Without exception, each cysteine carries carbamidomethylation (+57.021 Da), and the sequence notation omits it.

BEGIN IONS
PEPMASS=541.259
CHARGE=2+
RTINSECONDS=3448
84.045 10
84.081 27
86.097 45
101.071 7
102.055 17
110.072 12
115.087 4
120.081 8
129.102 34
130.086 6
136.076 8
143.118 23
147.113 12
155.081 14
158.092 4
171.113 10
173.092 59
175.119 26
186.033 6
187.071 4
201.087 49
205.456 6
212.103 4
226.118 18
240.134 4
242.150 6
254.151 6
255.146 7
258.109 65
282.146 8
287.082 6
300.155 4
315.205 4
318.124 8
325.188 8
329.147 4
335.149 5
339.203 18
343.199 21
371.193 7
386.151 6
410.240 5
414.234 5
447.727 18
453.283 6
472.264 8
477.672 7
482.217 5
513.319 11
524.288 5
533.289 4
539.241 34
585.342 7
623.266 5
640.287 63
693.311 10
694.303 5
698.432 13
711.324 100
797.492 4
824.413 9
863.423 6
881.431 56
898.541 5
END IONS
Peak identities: y1 at 175.12, y2 at 335.15, y3 at 482.22, y4 at 539.24, y5 at 640.29, y6 at 711.32, y7 at 824.41, y8 at 881.43, b2 at 201.09, b3 at 258.11, b4 at 371.19, y1-NH3 at 158.09, y2-NH3 at 318.12, y5-NH3 at 623.27, y6-H2O at 693.31, y6-NH3 at 694.30, y8-H2O at 863.42, a2 at 173.09, a4 at 343.20, internal GL-CO at 143.12, internal GL at 171.11, internal EG at 187.07, internal GLA at 242.15, internal EGL-H2O at 282.15, internal EGL at 300.16, immonium E-H2O at 84.05, immonium L/I at 86.10, immonium E at 102.06, immonium F at 120.08
Peptide: AEGLATGFCR, probability 99%
Share of listed intensity explained: 68%; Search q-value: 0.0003; Order not fixed by the main ion series: A1-E2

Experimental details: The origin of the sample is Homo sapiens. The study examines how H3.3K27M oncohistones drive CREB5/ID1 expression to sustain stem-like states in diffuse intrinsic pontine glioma (DIPG) cells, and how CREB5 works with the chromatin remodeler BRG1. This dataset is an anti-Flag immunoprecipitation mass spectrometry experiment in DIPG cells, comparing a Flag-tagged bait with an empty vector control. Cleavage enzyme: trypsin. Setup: Q Exactive HF, HCD.